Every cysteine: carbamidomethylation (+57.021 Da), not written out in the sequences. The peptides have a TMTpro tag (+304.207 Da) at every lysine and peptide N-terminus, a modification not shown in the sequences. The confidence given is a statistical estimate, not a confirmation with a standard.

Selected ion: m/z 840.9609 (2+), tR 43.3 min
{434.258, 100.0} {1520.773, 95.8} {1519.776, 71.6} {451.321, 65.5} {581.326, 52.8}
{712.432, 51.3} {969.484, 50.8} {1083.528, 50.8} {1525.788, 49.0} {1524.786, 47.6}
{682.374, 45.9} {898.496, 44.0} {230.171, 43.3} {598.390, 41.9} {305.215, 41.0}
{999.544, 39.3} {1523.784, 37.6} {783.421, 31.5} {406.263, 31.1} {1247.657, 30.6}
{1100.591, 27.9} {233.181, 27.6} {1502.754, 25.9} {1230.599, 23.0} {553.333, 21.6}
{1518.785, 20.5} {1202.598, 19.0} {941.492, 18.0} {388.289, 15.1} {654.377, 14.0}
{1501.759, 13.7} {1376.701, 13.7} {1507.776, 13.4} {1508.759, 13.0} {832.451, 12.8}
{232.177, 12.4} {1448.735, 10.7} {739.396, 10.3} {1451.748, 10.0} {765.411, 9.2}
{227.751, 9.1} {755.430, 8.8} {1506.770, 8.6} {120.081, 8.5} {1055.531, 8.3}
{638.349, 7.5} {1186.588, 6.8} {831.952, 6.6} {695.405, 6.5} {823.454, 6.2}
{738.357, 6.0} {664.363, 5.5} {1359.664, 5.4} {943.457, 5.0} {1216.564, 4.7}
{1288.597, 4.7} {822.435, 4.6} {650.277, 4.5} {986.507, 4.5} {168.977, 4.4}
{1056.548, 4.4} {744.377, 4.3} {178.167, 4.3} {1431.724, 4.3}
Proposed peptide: EFTTGENFK
Reliability: 0.99
Modifications: only the fixed ones | Molecular formula: C64[13C]14H119N13[15N]4O23 | Precursor error: +3.4 ppm | Bonds covered: 7 of 8 | Taxon: Homo sapiens | Neutral mass: 1679.907 Da | Residues the ladder does not order: G5-E6
Assigned peaks:
{434.258, 100.0} [b1] {1520.773, 95.8} [unassigned] {1519.776, 71.6} [unassigned] {451.321, 65.5} [y1] {581.326, 52.8} [b2]
{712.432, 51.3} [y3] {969.484, 50.8} [b6] {1083.528, 50.8} [b7] {1525.788, 49.0} [unassigned] {1524.786, 47.6} [unassigned]
{682.374, 45.9} [b3] {898.496, 44.0} [y5] {230.171, 43.3} [unassigned] {598.390, 41.9} [y2] {305.215, 41.0} [cleaved tag]
{999.544, 39.3} [y6] {1523.784, 37.6} [unassigned] {783.421, 31.5} [b4] {406.263, 31.1} [a1] {1247.657, 30.6} [y8]
{1100.591, 27.9} [y7] {233.181, 27.6} [unassigned] {1502.754, 25.9} [unassigned] {1230.599, 23.0} [b8] {553.333, 21.6} [a2]
{1518.785, 20.5} [unassigned] {1202.598, 19.0} [a8] {941.492, 18.0} [a6] {388.289, 15.1} [unassigned] {654.377, 14.0} [a3]
{1501.759, 13.7} [unassigned] {1376.701, 13.7} [unassigned] {1507.776, 13.4} [unassigned] {1508.759, 13.0} [unassigned] {832.451, 12.8} [prec-NH3^2]
{232.177, 12.4} [unassigned] {1448.735, 10.7} [unassigned] {739.396, 10.3} [unassigned] {1451.748, 10.0} [unassigned] {765.411, 9.2} [b4-H2O]
{227.751, 9.1} [unassigned] {755.430, 8.8} [a4] {1506.770, 8.6} [unassigned] {120.081, 8.5} [imm. F] {1055.531, 8.3} [a7]
{638.349, 7.5} [unassigned] {1186.588, 6.8} [unassigned] {831.952, 6.6} [prec-H2O^2] {695.405, 6.5} [y3-NH3] {823.454, 6.2} [unassigned]
{738.357, 6.0} [unassigned] {664.363, 5.5} [b3-H2O] {1359.664, 5.4} [unassigned] {943.457, 5.0} [unassigned] {1216.564, 4.7} [unassigned]
{1288.597, 4.7} [unassigned] {822.435, 4.6} [b5-H2O] {650.277, 4.5} [unassigned] {986.507, 4.5} [unassigned] {168.977, 4.4} [unassigned]
{1056.548, 4.4} [unassigned] {744.377, 4.3} [unassigned] {178.167, 4.3} [unassigned] {1431.724, 4.3} [unassigned]

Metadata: The sample was sourced from Homo sapiens. Sample details: material: cells. The protease used was trypsin. Acquired with HCD fragmentation.